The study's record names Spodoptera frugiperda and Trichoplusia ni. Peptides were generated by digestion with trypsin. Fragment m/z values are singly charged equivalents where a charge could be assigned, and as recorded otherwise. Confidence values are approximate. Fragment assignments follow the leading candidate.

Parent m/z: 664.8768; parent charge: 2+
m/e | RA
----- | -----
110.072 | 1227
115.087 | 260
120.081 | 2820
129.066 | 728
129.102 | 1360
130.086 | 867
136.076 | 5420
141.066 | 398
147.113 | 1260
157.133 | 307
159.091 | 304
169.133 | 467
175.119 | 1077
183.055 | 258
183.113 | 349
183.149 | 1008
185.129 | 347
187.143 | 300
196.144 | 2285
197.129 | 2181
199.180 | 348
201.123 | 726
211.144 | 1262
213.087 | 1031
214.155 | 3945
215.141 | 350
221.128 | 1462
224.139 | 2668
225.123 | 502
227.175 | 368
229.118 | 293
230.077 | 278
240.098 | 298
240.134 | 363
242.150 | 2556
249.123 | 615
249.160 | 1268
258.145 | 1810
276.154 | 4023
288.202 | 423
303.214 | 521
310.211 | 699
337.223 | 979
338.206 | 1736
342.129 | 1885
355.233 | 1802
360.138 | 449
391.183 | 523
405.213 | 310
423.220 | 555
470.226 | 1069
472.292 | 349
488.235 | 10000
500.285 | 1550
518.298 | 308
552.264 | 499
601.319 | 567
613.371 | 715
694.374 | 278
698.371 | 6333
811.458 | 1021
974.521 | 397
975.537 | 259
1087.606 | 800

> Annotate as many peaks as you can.
y4+ at 488.235, y6+ at 698.371, imm. Y at 136.076, y2+ at 276.154, a2+ at 214.155, b2-H2O+ at 224.139, b2+ at 242.150, internal-PDE at 342.129, y2-H2O+ at 258.145, b3+ at 355.233, b3-NH3+ at 338.206, b4-H2O+ at 500.285, y1-H2O+ at 129.102, internal-IP at 211.144, y1+ at 147.113, y4-H2O+ at 470.226, internal-PD at 213.087, y7+ at 811.458, internal-IP-CO at 183.149, b3-H2O+ at 337.223, y1-NH3+ at 130.086, y9+ at 1087.606, b5-H2O+ at 613.371, y5+ at 601.319, internal-PLPD at 423.220, y3+ at 391.183, b2-NH3+ at 225.123, internal-PLPDE at 552.264, y8+ at 974.521, internal-LI at 227.175, internal-LI-CO at 199.180, b4+ at 518.298

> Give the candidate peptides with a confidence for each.
#1 QLIYIPLPDEK - near certain, 99%

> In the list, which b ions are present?
b2, b3 and b4.

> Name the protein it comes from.
vesicle-fusing ATPase (LOC118265900, A0A2H1V392, Spodoptera frugiperda), residues 640 to 650 (not unique: other genes encoding it, 1).

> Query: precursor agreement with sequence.
Using the theoretical m/z of 664.8767, one obtains an error of +0.2 ppm.